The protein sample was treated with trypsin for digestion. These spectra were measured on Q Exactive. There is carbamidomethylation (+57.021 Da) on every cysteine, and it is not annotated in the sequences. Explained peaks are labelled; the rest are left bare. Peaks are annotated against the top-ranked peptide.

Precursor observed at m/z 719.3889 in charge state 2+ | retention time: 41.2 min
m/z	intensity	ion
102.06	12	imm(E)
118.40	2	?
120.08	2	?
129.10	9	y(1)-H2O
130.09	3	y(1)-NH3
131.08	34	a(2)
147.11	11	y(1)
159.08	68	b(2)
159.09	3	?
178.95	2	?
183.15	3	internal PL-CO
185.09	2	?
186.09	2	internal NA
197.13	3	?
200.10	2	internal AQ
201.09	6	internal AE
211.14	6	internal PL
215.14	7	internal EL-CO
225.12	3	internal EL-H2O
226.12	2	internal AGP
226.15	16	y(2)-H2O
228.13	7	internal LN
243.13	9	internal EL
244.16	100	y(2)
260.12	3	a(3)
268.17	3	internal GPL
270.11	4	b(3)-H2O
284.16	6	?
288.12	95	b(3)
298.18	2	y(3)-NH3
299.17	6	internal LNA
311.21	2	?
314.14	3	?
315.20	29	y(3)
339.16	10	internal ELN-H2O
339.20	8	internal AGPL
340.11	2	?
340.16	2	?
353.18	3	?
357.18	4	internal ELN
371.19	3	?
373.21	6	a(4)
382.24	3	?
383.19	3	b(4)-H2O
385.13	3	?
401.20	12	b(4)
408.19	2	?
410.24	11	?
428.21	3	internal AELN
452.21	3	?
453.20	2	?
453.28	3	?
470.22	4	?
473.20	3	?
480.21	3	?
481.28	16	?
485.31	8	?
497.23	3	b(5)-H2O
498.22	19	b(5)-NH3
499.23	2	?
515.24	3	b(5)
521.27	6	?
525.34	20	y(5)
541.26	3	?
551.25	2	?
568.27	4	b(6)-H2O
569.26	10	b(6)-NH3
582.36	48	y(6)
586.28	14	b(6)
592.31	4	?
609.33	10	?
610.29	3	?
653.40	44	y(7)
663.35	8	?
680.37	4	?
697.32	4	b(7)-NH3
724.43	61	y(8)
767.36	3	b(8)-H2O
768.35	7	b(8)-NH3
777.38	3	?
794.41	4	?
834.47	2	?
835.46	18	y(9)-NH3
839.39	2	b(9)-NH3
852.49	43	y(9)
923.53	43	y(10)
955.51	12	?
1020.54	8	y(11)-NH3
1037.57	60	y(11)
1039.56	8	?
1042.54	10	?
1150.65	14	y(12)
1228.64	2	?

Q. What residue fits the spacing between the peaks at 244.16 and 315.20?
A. The difference is 71.04, which corresponds to alanine (A), residue mass 71.04.

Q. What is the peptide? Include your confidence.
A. SAELNAQAAGPLAPK, 0.99

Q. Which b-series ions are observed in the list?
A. b2, b3, b4, b5 and b6.

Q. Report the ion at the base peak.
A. What appears at m/z 244.16 is y(2), namely the last 2 residues (PK), charge 1+.

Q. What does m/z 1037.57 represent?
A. The ion at m/z 1037.57 is y(11), corresponding to the last 11 residues (NAQAAGPLAPK), charge 1+.